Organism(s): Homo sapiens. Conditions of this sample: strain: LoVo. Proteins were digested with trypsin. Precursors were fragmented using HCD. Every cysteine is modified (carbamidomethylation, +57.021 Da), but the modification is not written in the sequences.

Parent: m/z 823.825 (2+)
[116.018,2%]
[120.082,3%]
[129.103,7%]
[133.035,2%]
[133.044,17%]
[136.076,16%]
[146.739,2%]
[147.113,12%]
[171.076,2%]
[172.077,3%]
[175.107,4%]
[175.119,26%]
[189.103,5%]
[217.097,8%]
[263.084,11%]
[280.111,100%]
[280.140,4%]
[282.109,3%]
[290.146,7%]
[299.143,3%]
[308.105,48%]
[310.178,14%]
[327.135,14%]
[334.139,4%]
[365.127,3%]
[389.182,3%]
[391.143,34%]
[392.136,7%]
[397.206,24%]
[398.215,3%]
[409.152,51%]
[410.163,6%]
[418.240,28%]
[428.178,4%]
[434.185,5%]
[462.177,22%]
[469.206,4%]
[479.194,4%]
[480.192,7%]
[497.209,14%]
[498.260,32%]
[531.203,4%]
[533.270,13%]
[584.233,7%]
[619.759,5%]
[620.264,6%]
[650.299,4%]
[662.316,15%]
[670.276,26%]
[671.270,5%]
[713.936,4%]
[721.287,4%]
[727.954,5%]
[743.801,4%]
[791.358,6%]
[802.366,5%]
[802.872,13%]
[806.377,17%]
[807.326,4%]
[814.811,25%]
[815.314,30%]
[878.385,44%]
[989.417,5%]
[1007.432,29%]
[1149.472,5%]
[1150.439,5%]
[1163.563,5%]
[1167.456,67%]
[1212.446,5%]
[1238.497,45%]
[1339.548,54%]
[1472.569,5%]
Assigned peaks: 120.082 = immonium F, 133.044 = a1, 175.119 = y1, 280.111 = a2, 290.146 = y2, 308.105 = b2, 391.143 = b3-H2O, 409.152 = b3, 418.240 = y3, 462.177 = b4-H2O, 480.192 = b4, 533.270 = y4, 584.233 = y9++, 619.759 = y10++, 620.264 = y10++ isotope, 662.316 = y5, 670.276 = y11++, 743.801 = y12++, 791.358 = y6, 814.811 = parent-H2O++, 815.314 = parent-NH3++, 878.385 = y7, 989.417 = y8-H2O, 1007.432 = y8, 1150.439 = y9-NH3, 1167.456 = y9, 1238.497 = y10, 1339.548 = y11
Putative peptide: CFTACESEEDKDR, probability 99%
Modifications: only the fixed ones
Formula: C64H99N19O28S2
Monoisotopic mass: 1645.6348 Da
Protein: Leukocyte receptor cluster member 8 (LENG8, Q96PV6)
Residues: 300-312
Neutral mass: 1645.635 Da
Residues whose order the peaks leave open: none